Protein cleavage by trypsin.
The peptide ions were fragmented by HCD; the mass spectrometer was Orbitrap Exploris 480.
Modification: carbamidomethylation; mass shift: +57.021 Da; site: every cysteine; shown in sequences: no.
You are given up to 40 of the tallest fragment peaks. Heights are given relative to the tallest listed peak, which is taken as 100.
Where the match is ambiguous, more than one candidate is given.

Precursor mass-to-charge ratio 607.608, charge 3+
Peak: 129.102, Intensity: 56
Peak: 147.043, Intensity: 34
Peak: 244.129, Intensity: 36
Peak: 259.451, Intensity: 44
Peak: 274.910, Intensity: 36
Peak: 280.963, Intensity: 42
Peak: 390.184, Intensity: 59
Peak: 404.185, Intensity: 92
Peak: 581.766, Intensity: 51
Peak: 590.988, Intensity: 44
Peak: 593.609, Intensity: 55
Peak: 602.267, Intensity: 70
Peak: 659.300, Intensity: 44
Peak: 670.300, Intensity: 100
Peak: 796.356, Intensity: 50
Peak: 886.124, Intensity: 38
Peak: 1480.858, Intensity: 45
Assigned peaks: 659.300 -> y5, 796.356 -> y6 +H, 670.300 -> b5, 404.185 -> b6^2 +H, 581.766 -> b9^2 +FAH, 129.102 -> y1-H2O, 244.129 -> y2-NH3
Sequence: [Carbamyl]-RQNNNHFAHHTCNK
How sure: speculative, 30%